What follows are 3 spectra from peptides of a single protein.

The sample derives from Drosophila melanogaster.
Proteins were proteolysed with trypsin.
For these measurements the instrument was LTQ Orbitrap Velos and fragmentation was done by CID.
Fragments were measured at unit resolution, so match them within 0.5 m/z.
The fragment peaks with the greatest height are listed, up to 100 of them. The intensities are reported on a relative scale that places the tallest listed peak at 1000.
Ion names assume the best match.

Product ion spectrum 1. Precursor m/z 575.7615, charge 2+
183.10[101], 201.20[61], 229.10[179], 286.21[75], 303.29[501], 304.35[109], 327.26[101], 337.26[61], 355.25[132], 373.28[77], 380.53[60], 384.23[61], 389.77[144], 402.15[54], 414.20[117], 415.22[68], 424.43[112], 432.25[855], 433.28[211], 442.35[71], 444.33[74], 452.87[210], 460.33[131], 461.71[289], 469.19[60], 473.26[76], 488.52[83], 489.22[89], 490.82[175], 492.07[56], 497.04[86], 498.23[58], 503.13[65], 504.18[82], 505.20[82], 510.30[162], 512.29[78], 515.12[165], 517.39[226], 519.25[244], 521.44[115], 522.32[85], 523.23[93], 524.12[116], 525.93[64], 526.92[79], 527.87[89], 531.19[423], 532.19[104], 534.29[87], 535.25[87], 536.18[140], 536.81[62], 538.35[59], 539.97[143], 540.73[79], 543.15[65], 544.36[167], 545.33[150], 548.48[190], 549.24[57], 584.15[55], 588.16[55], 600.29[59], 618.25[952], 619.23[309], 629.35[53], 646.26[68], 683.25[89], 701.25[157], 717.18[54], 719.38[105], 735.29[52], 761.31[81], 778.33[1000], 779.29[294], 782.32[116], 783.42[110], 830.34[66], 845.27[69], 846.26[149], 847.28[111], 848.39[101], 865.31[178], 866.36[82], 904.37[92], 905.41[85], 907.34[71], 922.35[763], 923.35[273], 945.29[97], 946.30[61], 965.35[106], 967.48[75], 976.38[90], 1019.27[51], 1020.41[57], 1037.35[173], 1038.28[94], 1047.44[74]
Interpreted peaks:
303.29 → y2
432.25 → y3
531.19 → y4
618.25 → y5
778.33 → y6
389.77 → y6++
865.31 → y7
922.35 → y8
461.71 → y8++
1037.35 → y9
519.25 → y9++
229.10 → b2
719.38 → b7
976.38 → b9
414.20 → y3-H2O
600.29 → y5-H2O
761.31 → y6-NH3
904.37 → y8-H2O
1020.41 → y9-NH3
515.12 → b5-H2O
701.25 → b7-H2O
830.34 → b8-H2O
201.20 → a2
505.20 → a5
532.19 → y4 13C
619.23 → y5 13C
779.29 → y6 13C
866.36 → y7 13C
923.35 → y8 13C
1038.28 → y9 13C
Top hit: LDGSC[Carbamidomethyl]SVEQR
Estimated probability: 99%

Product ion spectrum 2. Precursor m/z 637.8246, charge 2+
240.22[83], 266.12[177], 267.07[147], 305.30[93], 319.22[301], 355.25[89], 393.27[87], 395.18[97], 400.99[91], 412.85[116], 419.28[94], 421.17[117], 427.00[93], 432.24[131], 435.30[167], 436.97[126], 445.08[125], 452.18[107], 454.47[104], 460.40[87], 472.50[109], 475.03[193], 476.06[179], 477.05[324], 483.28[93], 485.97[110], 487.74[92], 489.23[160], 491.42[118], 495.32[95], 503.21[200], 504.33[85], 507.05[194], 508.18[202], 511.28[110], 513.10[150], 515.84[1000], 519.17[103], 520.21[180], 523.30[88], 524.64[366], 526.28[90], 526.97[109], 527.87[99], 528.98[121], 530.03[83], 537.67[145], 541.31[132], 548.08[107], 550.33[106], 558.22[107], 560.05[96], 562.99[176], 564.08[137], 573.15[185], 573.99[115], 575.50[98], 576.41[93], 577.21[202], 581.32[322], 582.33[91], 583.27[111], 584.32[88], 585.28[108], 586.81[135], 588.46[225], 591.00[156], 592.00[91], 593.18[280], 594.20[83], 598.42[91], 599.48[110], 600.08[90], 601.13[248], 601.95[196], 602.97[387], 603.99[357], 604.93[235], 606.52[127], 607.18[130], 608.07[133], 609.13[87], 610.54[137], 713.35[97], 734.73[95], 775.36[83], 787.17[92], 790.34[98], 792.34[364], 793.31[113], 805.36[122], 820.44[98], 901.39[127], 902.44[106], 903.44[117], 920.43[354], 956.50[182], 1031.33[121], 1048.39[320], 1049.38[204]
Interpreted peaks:
319.22 → y3
432.24 → y4
503.21 → y5
792.34 → y7
920.43 → y8
1048.39 → y9
524.64 → y9++
581.32 → y10++
355.25 → b3
483.28 → b4
956.50 → b8
775.36 → y7-NH3
515.84 → y9-H2O++
504.33 → y5 13C
793.31 → y7 13C
1049.38 → y9 13C
Top hit: LLQQC[Carbamidomethyl]EAIGDK
Estimated probability: 99%

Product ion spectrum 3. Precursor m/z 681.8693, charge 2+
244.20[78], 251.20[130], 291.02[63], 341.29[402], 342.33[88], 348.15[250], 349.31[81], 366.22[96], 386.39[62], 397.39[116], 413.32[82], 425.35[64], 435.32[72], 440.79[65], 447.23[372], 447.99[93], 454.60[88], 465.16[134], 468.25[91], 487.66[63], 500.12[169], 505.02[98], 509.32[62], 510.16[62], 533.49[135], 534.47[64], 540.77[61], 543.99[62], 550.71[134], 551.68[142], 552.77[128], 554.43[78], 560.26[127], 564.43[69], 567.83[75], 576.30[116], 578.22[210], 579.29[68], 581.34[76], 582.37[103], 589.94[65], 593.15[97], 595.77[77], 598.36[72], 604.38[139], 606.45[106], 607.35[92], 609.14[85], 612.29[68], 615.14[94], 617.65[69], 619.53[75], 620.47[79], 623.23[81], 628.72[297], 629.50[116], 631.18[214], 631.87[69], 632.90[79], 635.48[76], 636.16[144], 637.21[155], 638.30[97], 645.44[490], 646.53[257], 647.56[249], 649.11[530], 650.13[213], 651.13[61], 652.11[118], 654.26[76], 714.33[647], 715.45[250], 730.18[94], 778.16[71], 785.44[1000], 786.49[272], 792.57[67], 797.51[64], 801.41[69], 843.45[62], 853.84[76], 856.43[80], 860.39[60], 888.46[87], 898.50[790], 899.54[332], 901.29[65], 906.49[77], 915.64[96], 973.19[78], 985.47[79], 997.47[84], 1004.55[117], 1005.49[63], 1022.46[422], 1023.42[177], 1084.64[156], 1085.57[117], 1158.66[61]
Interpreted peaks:
244.20 → y2
341.29 → y3
714.33 → y6
785.44 → y7
898.50 → y8
997.47 → y9
1084.64 → y10
366.22 → b3
465.16 → b4
578.22 → b5
1022.46 → b9
348.15 → b3-H2O
447.23 → b4-H2O
560.26 → b5-H2O
631.18 → b6-H2O
1004.55 → b9-H2O
579.29 → b5 13C
715.45 → y6 13C
786.49 → y7 13C
899.54 → y8 13C
1005.49 → b9-H2O 13C
1023.42 → b9 13C
1085.57 → y10 13C
Top hit: DYSVLAPYLPPK
Estimated probability: 99%

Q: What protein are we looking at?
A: Transcriptional regulator ATRX homolog (XNP, Q9GQN5).

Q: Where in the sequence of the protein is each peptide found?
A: DYSVLAPYLPPK (715-726), LLQQCEAIGDK (906-916), LDGSCSVEQR (966-975).

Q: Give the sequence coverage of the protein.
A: The coverage comes to 33 of 1311 residues, or 3%.